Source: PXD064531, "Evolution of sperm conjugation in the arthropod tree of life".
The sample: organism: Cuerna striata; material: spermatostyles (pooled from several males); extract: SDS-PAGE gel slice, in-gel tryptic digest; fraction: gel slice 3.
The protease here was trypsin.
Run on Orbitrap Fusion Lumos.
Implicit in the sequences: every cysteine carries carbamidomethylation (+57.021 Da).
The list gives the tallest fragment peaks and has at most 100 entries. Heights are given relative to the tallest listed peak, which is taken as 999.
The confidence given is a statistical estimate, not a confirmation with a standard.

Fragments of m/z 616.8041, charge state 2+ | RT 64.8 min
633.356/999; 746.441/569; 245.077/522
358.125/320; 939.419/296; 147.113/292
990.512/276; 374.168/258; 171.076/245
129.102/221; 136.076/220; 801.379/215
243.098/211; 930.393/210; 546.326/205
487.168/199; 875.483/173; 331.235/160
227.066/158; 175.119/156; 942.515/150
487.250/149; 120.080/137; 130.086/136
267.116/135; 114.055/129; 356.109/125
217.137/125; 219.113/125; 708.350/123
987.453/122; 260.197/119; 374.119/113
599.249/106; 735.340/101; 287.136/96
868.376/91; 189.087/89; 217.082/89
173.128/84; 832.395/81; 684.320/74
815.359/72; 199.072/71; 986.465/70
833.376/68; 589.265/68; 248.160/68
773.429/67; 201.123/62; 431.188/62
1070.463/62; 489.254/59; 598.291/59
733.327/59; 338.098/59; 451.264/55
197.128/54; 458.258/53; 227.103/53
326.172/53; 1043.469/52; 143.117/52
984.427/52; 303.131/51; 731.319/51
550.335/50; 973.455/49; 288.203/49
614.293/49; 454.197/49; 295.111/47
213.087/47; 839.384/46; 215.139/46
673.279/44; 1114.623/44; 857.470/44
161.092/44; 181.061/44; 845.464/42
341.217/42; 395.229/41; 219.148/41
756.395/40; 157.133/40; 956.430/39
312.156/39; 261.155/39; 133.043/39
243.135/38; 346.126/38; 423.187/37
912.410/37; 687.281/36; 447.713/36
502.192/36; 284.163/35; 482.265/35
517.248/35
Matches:
- (+42.01)-AEDEISSQAIK (confidence 99%)
Formula: C51H85N13O22
Calculated monoisotopic mass: 1231.5932 Da
Bond coverage: 9 of 10
Stretches of unproven order: S7-Q8
Assignments: 114.055 b1; 129.102 y1-H2O; 130.086 y1-NH3; 147.113 y1; 243.098 b2; 260.197 y2; 287.136 internal SQA; 303.131 internal SSQ; 331.235 y3; 356.109 internal EDE-H2O; 358.125 b3; 374.119 internal EDE; 374.168 internal SSQA; 487.168 b4; 487.250 y9-NH3^2; 546.326 y5; 633.356 y6; 687.281 b6; 746.441 y7; 857.470 y8-H2O; 875.483 y8; 990.512 y9